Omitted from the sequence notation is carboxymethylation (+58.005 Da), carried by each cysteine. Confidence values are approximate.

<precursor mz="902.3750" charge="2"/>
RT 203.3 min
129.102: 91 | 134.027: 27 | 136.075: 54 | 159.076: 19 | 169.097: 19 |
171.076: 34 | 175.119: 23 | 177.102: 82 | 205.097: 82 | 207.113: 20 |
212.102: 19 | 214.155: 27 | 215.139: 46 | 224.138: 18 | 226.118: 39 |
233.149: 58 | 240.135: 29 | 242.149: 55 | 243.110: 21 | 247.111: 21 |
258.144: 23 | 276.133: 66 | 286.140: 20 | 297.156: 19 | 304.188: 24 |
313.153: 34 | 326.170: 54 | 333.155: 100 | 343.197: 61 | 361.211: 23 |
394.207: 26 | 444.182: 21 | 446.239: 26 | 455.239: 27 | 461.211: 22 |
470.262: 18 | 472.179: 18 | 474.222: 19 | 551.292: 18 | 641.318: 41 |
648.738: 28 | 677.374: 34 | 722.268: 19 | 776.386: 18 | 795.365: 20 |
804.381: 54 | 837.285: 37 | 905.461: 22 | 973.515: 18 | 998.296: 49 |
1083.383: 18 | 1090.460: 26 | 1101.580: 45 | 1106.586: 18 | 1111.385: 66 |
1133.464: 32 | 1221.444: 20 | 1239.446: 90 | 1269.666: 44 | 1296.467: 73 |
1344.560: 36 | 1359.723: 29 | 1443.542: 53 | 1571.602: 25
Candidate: KESESCDCLQGFQLT [confident]
Chemical formula: C73H114N18O31S2; Calculated mass: 1802.7339 Da; Matched intensity: 37%; Backbone bonds with an ion: 10 of 14; Observed mass: 1802.735 Da; Order not shown by the fragments: K1-E2, S3-E4, S5-C6, L14-T15
Fragment ions: 233.149 [y2], 361.211 [y3], 258.144 [b2], 474.222 [b4], 722.268 [b6], 837.285 [b7], 998.296 [b8], 1111.385 [b9], 1239.446 [b10], 1296.467 [b11], 648.738 [b11++], 1443.542 [b12], 1571.602 [b13], 215.139 [y2-H2O], 343.197 [y3-H2O], 240.135 [b2-H2O], 1221.444 [b10-H2O], 333.155 [QGF internal], 446.239 [LQGF internal], 461.211 [QGFQ internal]

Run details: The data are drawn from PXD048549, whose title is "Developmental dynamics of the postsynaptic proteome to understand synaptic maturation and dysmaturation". The study covers Callithrix jacchus and Mus musculus. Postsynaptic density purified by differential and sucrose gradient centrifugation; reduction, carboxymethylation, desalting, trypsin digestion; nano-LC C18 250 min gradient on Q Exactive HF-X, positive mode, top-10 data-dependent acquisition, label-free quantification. Sample details: health: normal; time: adult; extract: postsynaptic density fraction. Cleavage enzyme: trypsin. The measurements used Q Exactive HF-X as the mass spectrometer and HCD for fragmentation.